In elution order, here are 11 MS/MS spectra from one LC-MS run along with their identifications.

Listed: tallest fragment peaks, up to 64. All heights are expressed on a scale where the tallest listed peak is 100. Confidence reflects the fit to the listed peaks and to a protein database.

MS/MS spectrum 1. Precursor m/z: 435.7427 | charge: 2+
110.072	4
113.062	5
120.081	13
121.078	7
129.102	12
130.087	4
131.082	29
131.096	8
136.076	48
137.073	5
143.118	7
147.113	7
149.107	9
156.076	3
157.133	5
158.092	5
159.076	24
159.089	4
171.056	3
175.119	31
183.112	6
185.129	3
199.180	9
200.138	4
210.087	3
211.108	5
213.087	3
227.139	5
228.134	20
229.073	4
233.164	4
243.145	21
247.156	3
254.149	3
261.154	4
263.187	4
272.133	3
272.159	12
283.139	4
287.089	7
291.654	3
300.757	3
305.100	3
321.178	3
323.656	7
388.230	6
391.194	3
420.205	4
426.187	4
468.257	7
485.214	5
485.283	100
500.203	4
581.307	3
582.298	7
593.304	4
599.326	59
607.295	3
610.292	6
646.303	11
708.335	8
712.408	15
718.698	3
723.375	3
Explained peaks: 175.12 is y1 +R; 388.23 is y4 +GGV; 485.28 is y5 +P; 243.15 is y5++; 599.33 is y6 +N; 712.41 is y7 +I; 159.08 is b2 +SA; 272.16 is b3 +I; 158.09 is y1-NH3; 468.26 is y5-NH3; 582.30 is y6-NH3; 291.65 is y6-NH3++; 254.15 is b3-H2O; 131.08 is a2; 157.13 is AI-CO internal; 185.13 is AI internal; 200.14 is IN-CO internal; 228.13 is IN internal
Top candidate: SAINPGGVR
Est. probability: 99%
Runners-up: none close

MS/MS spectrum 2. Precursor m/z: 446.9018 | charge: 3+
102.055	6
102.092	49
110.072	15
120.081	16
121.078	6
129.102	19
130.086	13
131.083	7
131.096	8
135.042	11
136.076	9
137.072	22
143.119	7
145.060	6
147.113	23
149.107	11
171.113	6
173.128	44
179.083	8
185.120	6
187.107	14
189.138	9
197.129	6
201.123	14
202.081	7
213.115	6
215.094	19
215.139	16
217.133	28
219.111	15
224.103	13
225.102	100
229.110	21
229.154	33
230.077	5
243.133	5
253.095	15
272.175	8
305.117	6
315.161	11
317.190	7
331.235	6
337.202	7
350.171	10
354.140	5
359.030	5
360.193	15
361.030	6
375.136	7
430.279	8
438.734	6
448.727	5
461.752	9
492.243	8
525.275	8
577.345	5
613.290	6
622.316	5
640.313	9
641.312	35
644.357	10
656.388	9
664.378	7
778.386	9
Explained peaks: 147.11 is y1 +K; 644.36 is y6; 448.73 is y8++ +HD; 492.24 is y9++ +S; 243.13 is b2 +IE; 129.10 is y1-H2O; 130.09 is y1-NH3; 229.15 is y2-NH3; 215.14 is a2; 102.06 is imm E; 110.07 is imm H
Top candidate: IEISHDPTEAVK
Est. probability: 90%
Runners-up: none close

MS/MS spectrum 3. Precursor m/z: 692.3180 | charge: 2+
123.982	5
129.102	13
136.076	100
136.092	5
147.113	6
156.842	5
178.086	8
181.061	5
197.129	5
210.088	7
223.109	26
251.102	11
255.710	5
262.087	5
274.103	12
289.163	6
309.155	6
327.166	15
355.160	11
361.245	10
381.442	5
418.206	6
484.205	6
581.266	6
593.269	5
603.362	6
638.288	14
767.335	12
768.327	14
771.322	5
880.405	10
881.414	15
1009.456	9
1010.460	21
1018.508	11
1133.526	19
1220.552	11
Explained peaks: 147.11 is y1 +K; 361.25 is y3 +TL; 603.36 is y5 +EL; 1018.51 is y9; 1133.53 is y10 +D; 1220.55 is y11 +S; 251.10 is b2 +YS; 129.10 is y1-H2O; 223.11 is a2; 136.08 is imm Y
Top candidate: YSDGDNEELTLK
Est. probability: 99%
Runners-up: none close
Another precursor seems to contribute: ESGVELEGYENR [z=2] - 274.10 is b3; 289.16 is y2; 581.27 is y4; 638.29 is y5; 1009.46 is y8

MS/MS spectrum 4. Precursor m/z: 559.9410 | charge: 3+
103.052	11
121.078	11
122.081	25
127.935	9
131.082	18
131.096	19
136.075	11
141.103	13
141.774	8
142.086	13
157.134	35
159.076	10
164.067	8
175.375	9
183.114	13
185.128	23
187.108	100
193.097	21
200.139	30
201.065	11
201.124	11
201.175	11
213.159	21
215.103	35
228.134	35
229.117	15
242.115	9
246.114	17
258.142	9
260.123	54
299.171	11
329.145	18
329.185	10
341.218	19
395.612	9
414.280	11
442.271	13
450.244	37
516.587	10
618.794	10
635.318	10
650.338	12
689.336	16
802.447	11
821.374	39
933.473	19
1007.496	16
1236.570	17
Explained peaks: 821.37 is y7; 1007.50 is y9 +SV; 1236.57 is y12 +ASA; 618.79 is y12++; 215.10 is b2 +DV; 329.15 is b3 +N; 187.11 is a2; 258.14 is ASV internal; 299.17 is NLA internal; 136.08 is imm Y
Top candidate: DVNLASASVSEAYSHK
Est. probability: 90%
Runners-up: none close

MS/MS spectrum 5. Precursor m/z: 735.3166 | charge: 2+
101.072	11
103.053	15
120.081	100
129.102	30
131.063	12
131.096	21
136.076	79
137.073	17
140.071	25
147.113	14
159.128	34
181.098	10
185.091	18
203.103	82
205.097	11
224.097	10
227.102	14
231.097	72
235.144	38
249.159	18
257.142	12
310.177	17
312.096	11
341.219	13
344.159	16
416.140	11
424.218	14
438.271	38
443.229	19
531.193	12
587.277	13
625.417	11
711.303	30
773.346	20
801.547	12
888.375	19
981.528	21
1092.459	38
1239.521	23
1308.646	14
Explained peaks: 147.11 is y1 +K; 310.18 is y2 +Y; 424.22 is y3 +N; 587.28 is y4 +Y; 773.35 is y6 +DA; 888.38 is y7 +D; 1092.46 is y9 +GF; 1239.52 is y10 +F; 231.10 is b2 +TE; 129.10 is y1-H2O; 203.10 is a2; 205.10 is FG internal; 120.08 is imm F; 136.08 is imm Y
Top candidate: TEFGFDDAYNYK
Est. probability: 99%
Runners-up: none close

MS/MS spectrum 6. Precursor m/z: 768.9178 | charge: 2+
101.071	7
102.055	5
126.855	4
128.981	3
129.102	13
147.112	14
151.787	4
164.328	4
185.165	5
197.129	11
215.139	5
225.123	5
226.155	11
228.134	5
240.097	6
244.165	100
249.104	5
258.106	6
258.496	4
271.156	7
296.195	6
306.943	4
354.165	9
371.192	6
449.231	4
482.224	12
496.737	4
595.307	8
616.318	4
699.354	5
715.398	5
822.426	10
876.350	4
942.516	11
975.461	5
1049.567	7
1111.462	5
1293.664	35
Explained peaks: 147.11 is y1 +K; 244.17 is y2 +P; 715.40 is y6; 942.52 is y8 +NI; 225.12 is b2 +(-17.03)-QL; 354.17 is b3 +E; 482.22 is b4 +Q; 595.31 is b5 +L; 822.43 is b7 +NI; 1293.66 is b11; 129.10 is y1-H2O; 226.16 is y2-H2O; 197.13 is a2; 228.13 is LN internal; 240.10 is EQ-H2O internal; 258.11 is EQ internal; 371.19 is LEQ internal; 101.07 is imm Q; 102.06 is imm E
Top candidate: (-17.03)-QLEQLNIVEKDPK
Est. probability: 99%
Runners-up: none close

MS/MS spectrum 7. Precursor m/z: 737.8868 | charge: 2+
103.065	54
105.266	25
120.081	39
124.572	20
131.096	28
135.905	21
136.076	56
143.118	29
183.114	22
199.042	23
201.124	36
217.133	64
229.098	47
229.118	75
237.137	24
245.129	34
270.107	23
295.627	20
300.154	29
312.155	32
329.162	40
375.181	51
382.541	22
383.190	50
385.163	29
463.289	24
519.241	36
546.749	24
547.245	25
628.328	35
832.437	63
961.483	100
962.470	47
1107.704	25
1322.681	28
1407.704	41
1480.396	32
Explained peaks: 519.24 is y4; 832.44 is y7 +SLL; 961.48 is y8 +E; 229.12 is b2 +LD; 300.15 is b3 +A; 383.19 is b4-H2O; 201.12 is a2
Top candidate: LDATIESLLNEEK
Est. probability: 90%
Runners-up: none close

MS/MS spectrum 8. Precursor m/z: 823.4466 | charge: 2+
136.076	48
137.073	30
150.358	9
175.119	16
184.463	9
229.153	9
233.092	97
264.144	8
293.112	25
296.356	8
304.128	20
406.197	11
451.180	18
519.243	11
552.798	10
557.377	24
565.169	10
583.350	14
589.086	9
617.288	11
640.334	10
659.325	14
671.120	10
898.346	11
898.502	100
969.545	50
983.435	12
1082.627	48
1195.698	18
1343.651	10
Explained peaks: 175.12 is y1 +R; 557.38 is y5; 898.50 is y8 +PED; 969.55 is y9 +A; 1082.63 is y10 +L; 1195.70 is y11 +I; 451.18 is b4; 304.13 is b3-H2O; 293.11 is YE internal; 406.20 is YEI internal; 136.08 is imm Y
Top candidate: GTYEILAPEDIGLVR
Est. probability: 90%
Runners-up: none close

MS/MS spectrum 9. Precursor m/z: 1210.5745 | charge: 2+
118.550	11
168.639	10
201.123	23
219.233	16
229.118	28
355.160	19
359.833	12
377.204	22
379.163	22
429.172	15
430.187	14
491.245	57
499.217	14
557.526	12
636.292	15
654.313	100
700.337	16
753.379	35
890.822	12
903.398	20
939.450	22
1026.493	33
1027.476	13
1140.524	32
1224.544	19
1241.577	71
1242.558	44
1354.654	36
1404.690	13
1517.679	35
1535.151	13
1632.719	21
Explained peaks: 377.20 is y3 +TEK; 491.25 is y4 +N; 654.31 is y5 +Y; 753.38 is y6 +V; 939.45 is y7 +W; 1026.49 is y8 +S; 1140.52 is y9 +N; 1241.58 is y10 +T; 1354.65 is y11 +I; 229.12 is b2 +LD; 903.40 is b10; 636.29 is y5-H2O; 1224.54 is y10-NH3; 201.12 is a2; 379.16 is YNT internal
Top candidate: LDLSGGSSADYITNSWVYNTEK
Est. probability: 90%
Runners-up: none close

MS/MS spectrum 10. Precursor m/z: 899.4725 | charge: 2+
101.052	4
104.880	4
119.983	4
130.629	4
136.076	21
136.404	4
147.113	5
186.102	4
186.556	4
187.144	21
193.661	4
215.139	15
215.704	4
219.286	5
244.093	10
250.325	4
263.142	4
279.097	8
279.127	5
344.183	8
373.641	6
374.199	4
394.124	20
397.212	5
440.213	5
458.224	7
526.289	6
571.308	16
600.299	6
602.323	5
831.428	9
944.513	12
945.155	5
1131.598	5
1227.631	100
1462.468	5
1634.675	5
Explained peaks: 602.32 is y5; 831.43 is y8 +ASA; 944.51 is y9 +L; 1227.63 is y12 +PAD; 215.14 is b2 +TL; 344.18 is b3 +E; 458.22 is b4 +N; 571.31 is b5 +L; 440.21 is b4-H2O; 187.14 is a2; 244.09 is EN internal
Top candidate: TLENLPADLASAIQEGR
Est. probability: 90%
Runners-up: none close

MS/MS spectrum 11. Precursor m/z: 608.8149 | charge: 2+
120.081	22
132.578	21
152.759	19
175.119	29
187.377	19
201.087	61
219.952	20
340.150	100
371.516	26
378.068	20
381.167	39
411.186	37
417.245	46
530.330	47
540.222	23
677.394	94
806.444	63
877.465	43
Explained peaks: 175.12 is y1 +R; 417.25 is y3 +LE; 530.33 is y4 +I; 677.39 is y5 +F; 806.44 is y6 +E; 877.47 is y7 +A; 340.15 is b3 +(-17.03)-QEV; 411.19 is b4 +A; 540.22 is b5 +E; 201.09 is AE internal; 120.08 is imm F
Top candidate: (-17.03)-QEVAEFILER
Est. probability: 99%
Runners-up: none close

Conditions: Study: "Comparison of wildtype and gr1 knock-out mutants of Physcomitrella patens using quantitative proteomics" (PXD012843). The sample was taken from Physcomitrium patens. Conditions of this sample: material: protonema; treatment: low light; mixed genotypes: wild type background (plastid roGFP2 sensor line) and gr1 knockout. enzyme=trypsin. MS2 spectra: HCD, acquired on Q Exactive.